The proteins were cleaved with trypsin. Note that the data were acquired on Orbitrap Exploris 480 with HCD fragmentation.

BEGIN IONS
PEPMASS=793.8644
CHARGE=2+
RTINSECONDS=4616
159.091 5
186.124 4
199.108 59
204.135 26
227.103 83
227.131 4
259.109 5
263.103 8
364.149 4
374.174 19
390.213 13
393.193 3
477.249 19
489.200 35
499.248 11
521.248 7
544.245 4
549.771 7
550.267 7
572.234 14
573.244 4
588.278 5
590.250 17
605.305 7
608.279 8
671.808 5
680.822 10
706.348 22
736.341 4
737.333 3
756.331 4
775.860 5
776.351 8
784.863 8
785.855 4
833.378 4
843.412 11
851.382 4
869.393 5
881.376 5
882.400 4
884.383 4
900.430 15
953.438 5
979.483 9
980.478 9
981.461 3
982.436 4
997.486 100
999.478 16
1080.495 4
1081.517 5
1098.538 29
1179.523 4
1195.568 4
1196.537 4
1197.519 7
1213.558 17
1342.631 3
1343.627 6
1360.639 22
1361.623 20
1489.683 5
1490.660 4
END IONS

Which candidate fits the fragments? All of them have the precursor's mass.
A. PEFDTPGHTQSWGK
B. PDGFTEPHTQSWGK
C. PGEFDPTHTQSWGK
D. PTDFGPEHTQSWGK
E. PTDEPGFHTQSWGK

Select A (PEFDTPGHTQSWGK).

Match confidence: 99%
Fragment assignments:
| m/z | ion |
|---|---|
| 997.486 | y9 |
| 227.103 | b2 |
| 199.108 | a2 |
| 489.200 | b4 |
| 1098.538 | y10 |
| 204.135 | y2 |
| 1360.639 | y12 |
| 706.348 | y6 |
| 477.249 | y4 |
| 374.174 | b3 |
| 1213.558 | y11 |
| 590.250 | b5 |
| 900.430 | y8 |
| 572.234 | b5-H2O |
| 390.213 | y3 |
| 843.412 | y7 |
| 499.248 | y9(2+) |
| 680.822 | y12(2+) |
| 980.478 | y9-H2O M+1 |
| 979.483 | y9-H2O |
| 263.103 | FD internal |
| 608.279 | PGHTQS internal |
| 784.863 | parent-H2O(2+) |
| 521.248 | PGHTQ internal |
| 605.305 | y5 |
| 1197.519 | b11 |
| 549.771 | y10(2+) |
| 1343.627 | y12-NH3 |
| 159.091 | Imm-W |
| 1489.683 | y13 |
| 671.808 | y12-H2O(2+) |
| 588.278 | y5-NH3 |
| 881.376 | b8 |
| 1081.517 | y10-NH3 |
| 982.436 | b9 |
| 1196.537 | y11-NH3 |
| 1195.568 | y11-H2O |
| 1179.523 | b11-H2O |
| 736.341 | y13-H2O(2+) |
| 364.149 | FDT internal |
| 186.124 | y2-H2O |
| 1342.631 | y12-H2O |